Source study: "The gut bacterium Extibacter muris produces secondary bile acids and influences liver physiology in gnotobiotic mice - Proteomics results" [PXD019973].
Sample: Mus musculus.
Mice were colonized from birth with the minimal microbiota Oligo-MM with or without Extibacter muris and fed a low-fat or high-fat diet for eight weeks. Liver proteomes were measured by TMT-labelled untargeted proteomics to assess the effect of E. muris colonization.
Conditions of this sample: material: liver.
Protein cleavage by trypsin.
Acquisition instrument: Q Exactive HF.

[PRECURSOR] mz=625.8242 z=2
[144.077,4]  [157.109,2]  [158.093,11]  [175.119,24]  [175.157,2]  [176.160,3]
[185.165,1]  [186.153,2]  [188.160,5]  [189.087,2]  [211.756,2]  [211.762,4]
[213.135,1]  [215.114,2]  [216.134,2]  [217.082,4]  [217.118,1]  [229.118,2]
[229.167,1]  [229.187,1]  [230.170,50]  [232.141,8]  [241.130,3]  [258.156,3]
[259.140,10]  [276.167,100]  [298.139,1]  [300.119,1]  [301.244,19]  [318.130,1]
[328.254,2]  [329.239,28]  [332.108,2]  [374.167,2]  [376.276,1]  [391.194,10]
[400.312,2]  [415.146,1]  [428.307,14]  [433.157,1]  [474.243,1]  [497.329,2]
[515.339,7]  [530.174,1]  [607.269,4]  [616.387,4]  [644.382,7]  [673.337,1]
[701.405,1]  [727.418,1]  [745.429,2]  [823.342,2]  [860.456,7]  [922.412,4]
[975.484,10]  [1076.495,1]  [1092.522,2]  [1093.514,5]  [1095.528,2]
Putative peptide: (tmt)-VVSETN(deam)DTR, 0.99
Mods: a TMT 6/10/11-plex tag on the N-terminus and deamidation on N6
Molecular formula: C48[13C]4H88N13[15N]O21
Calculated mass: 1249.6353 Da
Intensity explained: 84%
Cleavages seen: 8 of 8
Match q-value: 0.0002
Residues whose order the peaks leave open: none
Fragment annotation: 175.119 = y(1) +R; 276.167 = y(2) +T; 391.194 = y(3) +D; 607.269 = y(5) +TN(deam); 823.342 = y(7) +SE; 922.412 = y(8) +V; 329.239 = b(1) +(tmt)-V; 428.307 = b(2) +V; 515.339 = b(3) +S; 644.382 = b(4) +E; 745.429 = b(5) +T; 860.456 = b(6) +N(deam); 975.484 = b(7) +D; 157.109 = y(1)-H2O; 158.093 = y(1)-NH3; 258.156 = y(2)-H2O; 259.140 = y(2)-NH3; 374.167 = y(3)-NH3; 497.329 = b(3)-H2O; 727.418 = b(5)-H2O; 301.244 = a(1); 400.312 = a(2); 616.387 = a(4); 189.087 = internal SE-CO; 217.082 = internal SE; 300.119 = internal SET-H2O; 318.130 = internal SET; 332.108 = internal TN(deam)D; 433.157 = internal SETN(deam); 230.170 = tag ion